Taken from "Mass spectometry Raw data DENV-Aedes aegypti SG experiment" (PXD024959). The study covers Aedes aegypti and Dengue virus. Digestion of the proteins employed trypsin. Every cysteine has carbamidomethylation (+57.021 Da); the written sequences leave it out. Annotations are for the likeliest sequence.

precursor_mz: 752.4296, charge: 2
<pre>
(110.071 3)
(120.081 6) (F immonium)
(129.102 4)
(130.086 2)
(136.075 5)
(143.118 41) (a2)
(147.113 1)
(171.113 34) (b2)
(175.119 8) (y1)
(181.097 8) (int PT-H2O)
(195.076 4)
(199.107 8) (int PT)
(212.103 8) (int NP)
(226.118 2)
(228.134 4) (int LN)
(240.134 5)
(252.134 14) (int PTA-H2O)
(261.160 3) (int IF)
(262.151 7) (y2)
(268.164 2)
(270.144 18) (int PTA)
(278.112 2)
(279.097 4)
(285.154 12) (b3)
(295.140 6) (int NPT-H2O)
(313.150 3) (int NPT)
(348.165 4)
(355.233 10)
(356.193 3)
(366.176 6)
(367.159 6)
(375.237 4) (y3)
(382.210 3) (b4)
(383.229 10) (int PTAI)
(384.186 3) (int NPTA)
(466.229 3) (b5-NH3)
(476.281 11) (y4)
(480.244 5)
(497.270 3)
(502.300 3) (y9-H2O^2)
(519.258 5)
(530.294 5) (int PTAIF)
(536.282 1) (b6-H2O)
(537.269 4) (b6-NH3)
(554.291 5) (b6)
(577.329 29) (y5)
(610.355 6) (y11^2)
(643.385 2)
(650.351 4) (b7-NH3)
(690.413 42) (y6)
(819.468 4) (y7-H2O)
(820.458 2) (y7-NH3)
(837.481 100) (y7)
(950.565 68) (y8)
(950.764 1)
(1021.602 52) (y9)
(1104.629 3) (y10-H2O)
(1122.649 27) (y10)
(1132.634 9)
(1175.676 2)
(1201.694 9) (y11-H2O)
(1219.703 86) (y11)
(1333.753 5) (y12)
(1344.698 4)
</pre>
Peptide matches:
1) GLNPTAIFLTTLSR 0.99
Modifications: none
Molecular formula: C68H114N18O20
Matched intensity: 88%